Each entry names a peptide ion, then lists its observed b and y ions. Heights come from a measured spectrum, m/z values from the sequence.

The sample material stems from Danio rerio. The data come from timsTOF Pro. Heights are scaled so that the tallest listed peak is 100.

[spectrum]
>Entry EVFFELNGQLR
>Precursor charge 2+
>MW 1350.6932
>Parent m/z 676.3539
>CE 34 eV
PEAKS
mass_to_charge:376.187, h:88, annotation:b(3); mass_to_charge:473.283, h:73, annotation:y(4); mass_to_charge:523.255, h:39, annotation:b(4); mass_to_charge:587.326, h:100, annotation:y(5); mass_to_charge:652.298, h:43, annotation:b(5); mass_to_charge:700.410, h:59, annotation:y(6); mass_to_charge:829.453, h:18, annotation:y(7); mass_to_charge:976.521, h:53, annotation:y(8)
mass_to_charge:1123.589, h:20, annotation:y(9)

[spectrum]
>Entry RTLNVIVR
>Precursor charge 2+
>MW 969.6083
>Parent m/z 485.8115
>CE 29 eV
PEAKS
mass_to_charge:258.156, h:8, annotation:b(2); mass_to_charge:274.187, h:21, annotation:y(2); mass_to_charge:371.240, h:37, annotation:b(3); mass_to_charge:387.271, h:8, annotation:y(3); mass_to_charge:485.283, h:60, annotation:b(4); mass_to_charge:486.340, h:10, annotation:y(4); mass_to_charge:584.352, h:100, annotation:b(5); mass_to_charge:600.383, h:42, annotation:y(5)
mass_to_charge:697.436, h:54, annotation:b(6); mass_to_charge:713.467, h:37, annotation:y(6); mass_to_charge:796.504, h:13, annotation:b(7); mass_to_charge:814.515, h:32, annotation:y(7)

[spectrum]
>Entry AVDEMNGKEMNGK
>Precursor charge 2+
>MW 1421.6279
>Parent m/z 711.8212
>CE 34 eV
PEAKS
mass_to_charge:286.140, h:35, annotation:b(3); mass_to_charge:318.177, h:40, annotation:y(3); mass_to_charge:415.182, h:86, annotation:b(4); mass_to_charge:449.218, h:42, annotation:y(4); mass_to_charge:546.223, h:24, annotation:b(5); mass_to_charge:578.260, h:42, annotation:y(5); mass_to_charge:660.266, h:54, annotation:b(6); mass_to_charge:706.355, h:28, annotation:y(6)
mass_to_charge:717.287, h:25, annotation:b(7); mass_to_charge:763.377, h:100, annotation:y(7); mass_to_charge:845.382, h:12, annotation:b(8); mass_to_charge:877.420, h:62, annotation:y(8); mass_to_charge:974.425, h:17, annotation:b(9); mass_to_charge:1008.460, h:44, annotation:y(9); mass_to_charge:1105.465, h:8, annotation:b(10); mass_to_charge:1137.503, h:36, annotation:y(10)
mass_to_charge:1219.508, h:16, annotation:b(11); mass_to_charge:1252.530, h:31, annotation:y(11)

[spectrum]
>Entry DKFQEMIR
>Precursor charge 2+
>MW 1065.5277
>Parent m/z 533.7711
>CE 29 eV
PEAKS
mass_to_charge:244.129, h:35, annotation:b(2); mass_to_charge:288.203, h:40, annotation:y(2); mass_to_charge:391.198, h:94, annotation:b(3); mass_to_charge:419.243, h:59, annotation:y(3); mass_to_charge:519.256, h:8, annotation:b(4); mass_to_charge:548.286, h:46, annotation:y(4); mass_to_charge:648.299, h:57, annotation:b(5); mass_to_charge:676.345, h:100, annotation:y(5)
mass_to_charge:779.339, h:11, annotation:b(6); mass_to_charge:823.413, h:81, annotation:y(6)

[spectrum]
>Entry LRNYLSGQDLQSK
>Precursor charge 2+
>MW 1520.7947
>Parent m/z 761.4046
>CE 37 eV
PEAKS
mass_to_charge:234.145, h:74, annotation:y(2); mass_to_charge:475.287, h:91, annotation:y(4); mass_to_charge:547.299, h:18, annotation:b(4); mass_to_charge:590.314, h:44, annotation:y(5); mass_to_charge:660.383, h:100, annotation:b(5); mass_to_charge:747.415, h:56, annotation:b(6); mass_to_charge:775.394, h:16, annotation:y(7); mass_to_charge:862.427, h:26, annotation:y(8)
mass_to_charge:932.495, h:63, annotation:b(8); mass_to_charge:1047.522, h:46, annotation:b(9); mass_to_charge:1160.606, h:33, annotation:b(10); mass_to_charge:1288.664, h:60, annotation:b(11)